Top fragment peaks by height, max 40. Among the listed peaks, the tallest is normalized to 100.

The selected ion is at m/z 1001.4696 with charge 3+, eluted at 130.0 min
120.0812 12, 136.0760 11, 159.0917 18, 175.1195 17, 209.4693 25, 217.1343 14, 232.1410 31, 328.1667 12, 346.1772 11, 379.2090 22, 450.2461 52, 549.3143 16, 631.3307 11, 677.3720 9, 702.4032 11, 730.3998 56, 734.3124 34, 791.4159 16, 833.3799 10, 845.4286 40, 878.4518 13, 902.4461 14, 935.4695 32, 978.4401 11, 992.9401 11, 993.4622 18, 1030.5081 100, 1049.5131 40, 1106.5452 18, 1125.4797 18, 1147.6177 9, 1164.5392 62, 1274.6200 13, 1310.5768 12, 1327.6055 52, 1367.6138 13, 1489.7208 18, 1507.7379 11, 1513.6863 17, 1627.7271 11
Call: IFRN[Deamidated]VVDGQPFTNWYDNGSNQVAFGR
ID confidence: 50%
Not ruled out: IFRNVVDGQ[Deamidated]PFTNWYDNGSNQVAFGR, probability 30%; none of these, probability 20%
The doubt is over which residue is modified.
Observed mass: 3001.387 Da
Labelled peaks, assuming the first:
  120.0812 imm. F
  136.0760 imm. Y
  159.0917 imm. W
  175.1195 y1
  232.1410 y2
  328.1667 int. PFT-H2O
  346.1772 int. PFT
  379.2090 y3
  450.2461 y4
  549.3143 y5
  677.3720 y6
  791.4159 y7
  878.4518 y8
  935.4695 y9
  978.4401 y17-NH3^2+
  1049.5131 y10
  1164.5392 y11
  1310.5768 y12-NH3
  1327.6055 y12
  1513.6863 y13
  1627.7271 y14

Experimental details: The sample under study is from Homo sapiens. Sample conditions: material: stimulated saliva; extract: LysC and trypsin digest; method: nano-LC C18 reversed phase, Q Exactive HF, top12 DDA HCD. Acquired with HCD fragmentation.